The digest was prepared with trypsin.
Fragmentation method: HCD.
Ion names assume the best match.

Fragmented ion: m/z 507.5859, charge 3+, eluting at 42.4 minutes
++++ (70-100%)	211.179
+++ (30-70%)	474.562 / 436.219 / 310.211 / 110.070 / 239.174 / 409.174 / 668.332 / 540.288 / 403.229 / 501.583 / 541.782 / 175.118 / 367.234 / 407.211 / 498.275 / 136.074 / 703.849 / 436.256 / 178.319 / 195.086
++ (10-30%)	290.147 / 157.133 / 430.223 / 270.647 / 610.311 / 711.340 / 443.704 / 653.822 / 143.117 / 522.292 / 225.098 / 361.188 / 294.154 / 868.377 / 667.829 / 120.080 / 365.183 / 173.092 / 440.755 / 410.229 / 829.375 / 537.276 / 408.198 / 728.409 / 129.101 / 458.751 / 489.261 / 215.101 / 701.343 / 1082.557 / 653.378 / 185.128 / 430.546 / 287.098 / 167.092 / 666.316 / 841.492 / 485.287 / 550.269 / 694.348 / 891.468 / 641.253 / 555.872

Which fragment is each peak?
175.118 y1+ +R | 290.147 y2+ +D | 403.229 y3+ +I | 540.288 y4+ +H | 270.647 y4++ | 653.378 y5+ +L | 440.755 y7++ +LN | 1082.557 y9+ +SD | 541.782 y9++ | 610.311 y10++ +H | 407.211 y10+++ | 653.822 y11++ +S | 436.219 y11+++ | 711.340 y12++ +D | 474.562 y12+++ | 215.101 b2+ +VD | 641.253 b6+ | 868.377 b8+ +LN | 489.261 y8-H2O++ | 501.583 prec-H2O+++ | 110.070 immonium H

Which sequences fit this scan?
VDSHSDLNLHIDR
Certainty: 99%
Close rivals: none